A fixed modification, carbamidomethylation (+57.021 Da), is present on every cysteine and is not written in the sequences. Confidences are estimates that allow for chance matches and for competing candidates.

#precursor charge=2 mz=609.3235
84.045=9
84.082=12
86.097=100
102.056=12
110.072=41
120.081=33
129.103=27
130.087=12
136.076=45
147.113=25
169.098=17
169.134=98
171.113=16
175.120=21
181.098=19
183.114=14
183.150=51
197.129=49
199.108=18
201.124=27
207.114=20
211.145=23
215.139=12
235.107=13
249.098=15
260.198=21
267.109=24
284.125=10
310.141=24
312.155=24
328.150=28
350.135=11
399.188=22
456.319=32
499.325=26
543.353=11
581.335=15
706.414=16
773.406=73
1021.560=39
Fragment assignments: 84.045 is imm(E-H2O); 84.082 is imm(K-NH3); 102.056 is a(1); 120.081 is imm(F); 129.103 is y(1)-H2O; 130.087 is y(1)-NH3; 147.113 is y(1); 201.124 is a(2); 499.325 is y(5)
Ranked matches:
#1 EVDFEVPVVGK	0.60

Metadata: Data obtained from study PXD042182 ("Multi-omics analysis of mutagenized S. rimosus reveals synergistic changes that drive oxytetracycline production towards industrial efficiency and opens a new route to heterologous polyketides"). Sampled organism(s): Streptomyces rimosus subsp. rimosus. Experimental condition: material: cells. Proteins were cut into peptides with trypsin. What were the spectra measured on? Q Exactive HF. Note that fragments of known charge are reported as if singly charged.